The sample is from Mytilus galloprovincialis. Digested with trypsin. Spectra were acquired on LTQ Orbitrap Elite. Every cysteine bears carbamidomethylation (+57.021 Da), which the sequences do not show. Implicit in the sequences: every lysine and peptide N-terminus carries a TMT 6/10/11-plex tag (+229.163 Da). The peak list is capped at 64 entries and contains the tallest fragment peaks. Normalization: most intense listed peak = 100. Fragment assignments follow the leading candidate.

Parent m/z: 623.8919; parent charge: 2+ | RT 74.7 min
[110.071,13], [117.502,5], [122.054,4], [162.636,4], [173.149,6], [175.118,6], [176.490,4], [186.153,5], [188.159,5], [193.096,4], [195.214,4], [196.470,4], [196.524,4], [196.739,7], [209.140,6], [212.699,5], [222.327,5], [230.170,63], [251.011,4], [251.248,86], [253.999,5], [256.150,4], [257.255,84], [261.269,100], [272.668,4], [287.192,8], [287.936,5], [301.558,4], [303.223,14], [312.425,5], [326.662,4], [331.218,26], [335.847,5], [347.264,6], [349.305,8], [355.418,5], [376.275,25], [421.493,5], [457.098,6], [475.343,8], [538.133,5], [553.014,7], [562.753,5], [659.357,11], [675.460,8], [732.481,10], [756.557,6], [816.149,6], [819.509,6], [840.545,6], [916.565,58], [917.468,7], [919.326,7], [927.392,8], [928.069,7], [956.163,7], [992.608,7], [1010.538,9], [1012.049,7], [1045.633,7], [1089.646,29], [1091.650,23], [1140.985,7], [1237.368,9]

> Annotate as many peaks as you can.
tag ion at 230.170, a1 at 303.223, b1 at 331.218, y1 at 376.275, y2 at 475.343, b5 at 659.357, y4 at 675.460, y5 at 732.481, y6 at 819.509, y7 at 916.565

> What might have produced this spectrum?
TPSGSIVK
How sure: 0.99
Other possibilities: -

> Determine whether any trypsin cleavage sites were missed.
None.